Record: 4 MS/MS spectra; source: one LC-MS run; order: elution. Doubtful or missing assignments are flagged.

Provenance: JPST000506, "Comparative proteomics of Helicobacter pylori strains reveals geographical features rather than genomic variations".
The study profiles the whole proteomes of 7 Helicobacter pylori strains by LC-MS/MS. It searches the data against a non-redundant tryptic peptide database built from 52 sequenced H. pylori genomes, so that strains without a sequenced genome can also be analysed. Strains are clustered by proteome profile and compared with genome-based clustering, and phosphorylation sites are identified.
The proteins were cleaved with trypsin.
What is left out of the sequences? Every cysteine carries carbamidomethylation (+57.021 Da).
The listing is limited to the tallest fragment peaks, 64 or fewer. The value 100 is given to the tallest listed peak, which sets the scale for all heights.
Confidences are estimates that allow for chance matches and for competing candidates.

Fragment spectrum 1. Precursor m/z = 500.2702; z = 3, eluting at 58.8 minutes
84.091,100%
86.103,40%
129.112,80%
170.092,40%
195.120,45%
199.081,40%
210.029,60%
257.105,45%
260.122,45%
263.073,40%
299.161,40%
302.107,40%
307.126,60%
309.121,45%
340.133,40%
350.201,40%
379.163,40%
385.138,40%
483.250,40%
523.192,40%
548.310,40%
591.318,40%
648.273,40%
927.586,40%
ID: unknown

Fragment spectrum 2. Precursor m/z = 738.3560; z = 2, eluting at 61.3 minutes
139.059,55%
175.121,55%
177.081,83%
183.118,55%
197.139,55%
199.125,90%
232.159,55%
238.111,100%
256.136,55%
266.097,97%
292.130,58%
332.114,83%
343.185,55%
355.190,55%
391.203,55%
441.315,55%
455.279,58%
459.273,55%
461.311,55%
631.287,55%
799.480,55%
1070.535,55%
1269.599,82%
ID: no confident match

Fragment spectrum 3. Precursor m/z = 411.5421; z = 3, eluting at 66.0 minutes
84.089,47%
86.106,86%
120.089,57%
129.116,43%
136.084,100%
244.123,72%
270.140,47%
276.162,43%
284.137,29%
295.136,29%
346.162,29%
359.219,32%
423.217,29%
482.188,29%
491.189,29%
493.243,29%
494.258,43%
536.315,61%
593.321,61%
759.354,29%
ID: none found

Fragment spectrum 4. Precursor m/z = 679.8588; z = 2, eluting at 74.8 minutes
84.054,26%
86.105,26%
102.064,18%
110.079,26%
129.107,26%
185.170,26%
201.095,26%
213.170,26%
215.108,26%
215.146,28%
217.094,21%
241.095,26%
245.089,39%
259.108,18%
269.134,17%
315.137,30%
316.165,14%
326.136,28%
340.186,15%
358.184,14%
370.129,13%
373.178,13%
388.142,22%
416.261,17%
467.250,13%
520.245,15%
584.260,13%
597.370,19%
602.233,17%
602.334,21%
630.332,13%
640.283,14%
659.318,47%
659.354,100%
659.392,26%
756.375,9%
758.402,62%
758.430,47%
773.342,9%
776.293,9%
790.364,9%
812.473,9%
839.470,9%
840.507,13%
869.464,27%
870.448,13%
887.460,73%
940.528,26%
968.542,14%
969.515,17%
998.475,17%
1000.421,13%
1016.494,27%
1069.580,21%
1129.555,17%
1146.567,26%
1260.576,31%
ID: no reliable match